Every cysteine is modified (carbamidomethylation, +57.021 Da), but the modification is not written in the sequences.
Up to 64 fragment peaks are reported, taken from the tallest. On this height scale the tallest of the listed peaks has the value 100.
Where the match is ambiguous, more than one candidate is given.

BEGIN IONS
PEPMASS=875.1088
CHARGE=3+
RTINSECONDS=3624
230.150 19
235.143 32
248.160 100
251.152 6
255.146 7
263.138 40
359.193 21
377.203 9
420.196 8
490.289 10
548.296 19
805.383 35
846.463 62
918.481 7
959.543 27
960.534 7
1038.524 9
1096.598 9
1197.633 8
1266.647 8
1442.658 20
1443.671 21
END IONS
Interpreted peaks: 230.150 y2-18; 235.143 internal YV-28; 248.160 y2; 251.152 internal HL; 263.138 internal YV; 359.193 y3-18; 377.203 y3; 420.196 b5; 490.289 y4; 548.296 b6; 846.463 y8; 959.543 y9; 1038.524 b10; 1096.598 y10; 1197.633 y11; 1266.647 b12
Interpretation: GAGPHKDYVLLDCTHLGAEVLETK [0.90]
PTMs: only the fixed ones
Elemental formula: C115H183N31O37S
Precursor mass error: -2.5 ppm
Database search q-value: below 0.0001
Source protein: Succinate dehydrogenase flavoprotein subunit (sdhA, A0A4Y4B7Z2)
Protein positions: 316-339

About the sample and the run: The sample was prepared from Microbacterium sp. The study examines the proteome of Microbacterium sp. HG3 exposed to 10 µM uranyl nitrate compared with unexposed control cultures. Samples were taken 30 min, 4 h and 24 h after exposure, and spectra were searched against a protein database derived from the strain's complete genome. Sample conditions: strain: HG3. The proteins underwent trypsin digestion. The data come from Q Exactive HF.